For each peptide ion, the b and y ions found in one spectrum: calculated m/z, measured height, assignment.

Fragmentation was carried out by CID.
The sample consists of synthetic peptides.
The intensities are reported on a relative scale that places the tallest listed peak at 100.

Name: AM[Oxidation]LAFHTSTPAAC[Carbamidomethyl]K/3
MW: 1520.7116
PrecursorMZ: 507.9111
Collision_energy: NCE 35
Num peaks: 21
219.080 11 b2
273.639 12 y5²⁺
324.163 1 y6²⁺
332.164 7 b3
344.168 2 b6²⁺
394.692 3 b7²⁺
403.201 2 b4
438.208 2 b8²⁺
449.218 2 y4
486.732 24 y9²⁺
488.731 7 b9²⁺
546.270 18 y5
560.266 4 y10²⁺
595.785 17 y11²⁺
647.318 3 y6
652.327 100 y12²⁺
687.328 1 b6
725.844 4 y13²⁺
734.350 4 y7
835.398 3 y8
976.456 2 b9

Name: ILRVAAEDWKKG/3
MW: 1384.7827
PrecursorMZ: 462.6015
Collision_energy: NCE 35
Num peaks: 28
204.134 10 y2
227.175 8 b2
241.676 3 b4²⁺
259.658 57 y4²⁺
277.195 6 b5²⁺
312.713 6 b6²⁺
317.171 33 y5²⁺
332.229 15 y3
377.235 15 b7²⁺
381.693 9 y6²⁺
383.277 10 b3
417.211 18 y7²⁺
434.748 32 b8²⁺
482.345 5 b4
502.264 5 y9²⁺
518.309 29 y4
553.382 26 b5
580.315 31 y10²⁺
591.835 14 b10²⁺
624.419 39 b6
633.336 30 y5
636.857 100 y11²⁺
655.883 21 b11²⁺
753.462 27 b7
762.378 9 y6
833.415 5 y7
868.489 31 b8
1054.568 3 b9

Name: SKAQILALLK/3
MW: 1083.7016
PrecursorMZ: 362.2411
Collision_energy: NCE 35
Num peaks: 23
147.113 2 y1
187.144 1 y3²⁺
208.119 2 b4²⁺
216.134 4 b2
222.663 6 y4²⁺
260.197 6 y2
264.661 15 b5²⁺
279.205 24 y5²⁺
321.203 58 b6²⁺
335.747 5 y6²⁺
373.281 15 y3
399.776 2 y7²⁺
413.263 5 b8²⁺
415.230 19 b4
435.295 5 y8²⁺
444.318 100 y4
469.805 2 b9²⁺
499.342 1 y9²⁺
528.314 44 b5
557.402 28 y5
641.398 3 b6
670.486 3 y6
712.435 1 b7

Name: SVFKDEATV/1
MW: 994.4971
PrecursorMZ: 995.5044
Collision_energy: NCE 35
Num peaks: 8
334.176 2 b3
462.271 6 b4
577.298 28 b5
662.336 18 y6
706.341 36 b6
777.378 86 b7
809.404 49 y7
878.425 100 b8

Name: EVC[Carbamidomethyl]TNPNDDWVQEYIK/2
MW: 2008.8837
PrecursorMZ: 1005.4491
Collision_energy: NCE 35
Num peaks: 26
389.149 2 b3
423.260 6 y3
490.197 2 b4
552.303 7 y4
604.240 8 b5
680.361 19 y5
703.833 5 y11²⁺
760.854 5 y12²⁺
779.430 11 y6
811.378 2 y13²⁺
891.394 35 y14²⁺
930.362 3 b8
965.509 10 y7
1045.389 2 b9
1080.536 9 y8
1195.563 6 y9
1231.468 4 b10
1309.606 4 y10
1330.537 6 b11
1406.659 100 y11
1458.595 4 b12
1520.702 12 y12
1587.638 4 b13
1621.749 7 y13
1750.701 1 b14
1863.785 4 b15

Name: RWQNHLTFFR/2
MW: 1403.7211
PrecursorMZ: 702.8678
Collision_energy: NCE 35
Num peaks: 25
322.187 12 y2
342.197 3 y5²⁺
343.188 9 b2
361.678 27 b5²⁺
418.220 27 b6²⁺
467.748 6 y7²⁺
468.744 27 b7²⁺
469.256 45 y3
471.246 21 b3
531.778 15 y8²⁺
542.278 24 b8²⁺
570.303 39 y4
585.289 42 b4
615.812 36 b9²⁺
624.817 39 y9²⁺
683.388 48 y5
722.348 39 b5
820.446 48 y6
835.432 64 b6
934.489 24 y7
936.480 39 b7
1062.548 39 y8
1083.548 30 b8
1230.617 70 b9
1248.627 100 y9

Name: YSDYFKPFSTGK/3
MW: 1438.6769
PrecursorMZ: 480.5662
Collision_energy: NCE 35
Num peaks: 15
251.103 34 b2
318.671 9 y6²⁺
366.130 9 b3
382.719 4 y7²⁺
402.682 5 b6²⁺
456.253 12 y8²⁺
529.193 20 b4
537.785 20 y9²⁺
568.258 4 b9²⁺
595.298 100 y10²⁺
618.782 25 b10²⁺
636.335 7 y6
638.814 54 y11²⁺
676.261 7 b5
804.356 4 b6

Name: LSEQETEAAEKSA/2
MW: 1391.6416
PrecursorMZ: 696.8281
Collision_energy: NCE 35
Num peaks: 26
201.123 1 b2
305.182 30 y3
330.166 4 b3
353.174 1 y7²⁺
434.225 27 y4
458.225 10 b4
505.262 32 y5
532.249 3 y10²⁺
576.299 45 y6
587.267 25 b5
596.770 28 y11²⁺
608.788 16 b11²⁺
640.286 15 y12²⁺
652.304 100 b12²⁺
688.315 24 b6
705.341 15 y7
806.389 43 y8
817.357 26 b7
888.395 24 b8
935.432 32 y9
959.432 31 b9
1063.490 23 y10
1088.474 73 b10
1192.533 13 y11
1216.569 22 b11
1279.565 6 y12